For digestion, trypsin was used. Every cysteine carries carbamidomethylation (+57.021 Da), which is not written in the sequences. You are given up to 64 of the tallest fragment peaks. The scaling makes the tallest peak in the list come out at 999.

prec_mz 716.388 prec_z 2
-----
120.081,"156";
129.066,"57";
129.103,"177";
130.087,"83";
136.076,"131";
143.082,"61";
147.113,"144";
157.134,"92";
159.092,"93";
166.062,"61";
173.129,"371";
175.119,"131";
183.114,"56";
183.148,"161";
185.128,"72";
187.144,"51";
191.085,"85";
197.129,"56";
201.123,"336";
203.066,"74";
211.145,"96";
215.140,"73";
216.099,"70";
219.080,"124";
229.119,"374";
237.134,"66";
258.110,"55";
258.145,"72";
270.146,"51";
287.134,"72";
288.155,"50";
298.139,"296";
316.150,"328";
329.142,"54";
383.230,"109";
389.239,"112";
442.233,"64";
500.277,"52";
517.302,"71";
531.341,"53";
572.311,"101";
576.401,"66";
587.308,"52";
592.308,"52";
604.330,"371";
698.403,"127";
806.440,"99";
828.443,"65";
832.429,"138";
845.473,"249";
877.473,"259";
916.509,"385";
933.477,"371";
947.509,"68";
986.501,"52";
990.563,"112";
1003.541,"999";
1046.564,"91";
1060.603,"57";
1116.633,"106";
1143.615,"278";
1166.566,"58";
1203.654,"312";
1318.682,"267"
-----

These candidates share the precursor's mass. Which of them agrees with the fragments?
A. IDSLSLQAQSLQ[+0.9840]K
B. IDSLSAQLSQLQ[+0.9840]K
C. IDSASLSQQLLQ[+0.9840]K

B fits best.

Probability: 98%
Fragment assignments:
147.113 → y1
389.239 → y3
517.302 → y4
604.330 → y5
845.473 → y7
916.509 → y8
1003.541 → y9
1116.633 → y10
1203.654 → y11
1318.682 → y12
229.119 → b2
316.150 → b3
587.308 → b6
828.443 → b8
129.103 → y1-H2O
130.087 → y1-NH3
258.145 → y2-H2O
500.277 → y4-NH3
298.139 → b3-H2O
201.123 → a2
288.155 → a3
203.066 → internal DS
216.099 → internal SQ
287.134 → internal SAQ